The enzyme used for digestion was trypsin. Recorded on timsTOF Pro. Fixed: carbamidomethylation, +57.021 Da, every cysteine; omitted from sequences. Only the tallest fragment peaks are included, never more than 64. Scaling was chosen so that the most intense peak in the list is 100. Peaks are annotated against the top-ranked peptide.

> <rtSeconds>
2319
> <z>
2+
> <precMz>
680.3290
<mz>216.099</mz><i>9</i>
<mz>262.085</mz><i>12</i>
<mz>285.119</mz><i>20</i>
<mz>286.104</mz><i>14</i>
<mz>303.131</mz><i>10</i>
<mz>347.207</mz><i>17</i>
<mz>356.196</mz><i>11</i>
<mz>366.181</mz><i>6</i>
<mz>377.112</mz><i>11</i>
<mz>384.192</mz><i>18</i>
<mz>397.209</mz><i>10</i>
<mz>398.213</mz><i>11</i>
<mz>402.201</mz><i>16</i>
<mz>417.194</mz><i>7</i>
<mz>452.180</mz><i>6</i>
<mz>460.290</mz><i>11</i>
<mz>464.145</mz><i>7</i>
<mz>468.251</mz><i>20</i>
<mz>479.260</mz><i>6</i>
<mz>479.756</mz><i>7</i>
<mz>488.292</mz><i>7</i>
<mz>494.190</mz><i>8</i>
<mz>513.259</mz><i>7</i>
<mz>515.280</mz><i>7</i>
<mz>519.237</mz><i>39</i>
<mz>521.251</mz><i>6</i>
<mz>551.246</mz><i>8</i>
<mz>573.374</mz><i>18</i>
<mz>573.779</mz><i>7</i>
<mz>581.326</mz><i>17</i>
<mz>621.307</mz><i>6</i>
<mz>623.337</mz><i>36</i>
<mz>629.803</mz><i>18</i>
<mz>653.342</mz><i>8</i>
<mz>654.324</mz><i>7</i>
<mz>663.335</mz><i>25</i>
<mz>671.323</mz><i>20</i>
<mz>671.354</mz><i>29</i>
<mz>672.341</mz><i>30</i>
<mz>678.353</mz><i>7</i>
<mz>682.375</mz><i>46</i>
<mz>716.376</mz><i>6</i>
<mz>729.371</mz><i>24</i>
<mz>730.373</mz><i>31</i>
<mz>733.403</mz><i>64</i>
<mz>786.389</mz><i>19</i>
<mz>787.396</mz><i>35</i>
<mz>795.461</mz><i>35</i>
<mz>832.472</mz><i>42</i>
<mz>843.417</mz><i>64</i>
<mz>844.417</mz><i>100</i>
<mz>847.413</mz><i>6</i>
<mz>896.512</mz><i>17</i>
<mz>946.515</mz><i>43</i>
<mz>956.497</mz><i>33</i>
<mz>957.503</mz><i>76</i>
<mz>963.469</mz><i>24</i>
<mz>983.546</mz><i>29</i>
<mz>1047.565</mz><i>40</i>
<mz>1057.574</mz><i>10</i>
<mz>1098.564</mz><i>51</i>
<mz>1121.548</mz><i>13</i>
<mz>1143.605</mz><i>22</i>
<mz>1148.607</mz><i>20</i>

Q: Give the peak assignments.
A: y10 at 1098.564, y6 at 682.375, y7 at 795.461, y9 at 983.546, precursor-H2O^2 at 671.323, y4 at 468.251, y11^2 at 629.803, y8 at 896.512, y5 at 581.326, b2 at 262.085, b3 at 377.112, y3 at 397.209, b4 at 464.145

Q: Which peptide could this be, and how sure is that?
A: TCN[Deamidated]STLTLASYK
Probability: 99%

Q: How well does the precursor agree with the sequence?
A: +3.4 ppm, based on a calculated m/z of 680.3267.

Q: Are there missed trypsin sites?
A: Zero missed sites.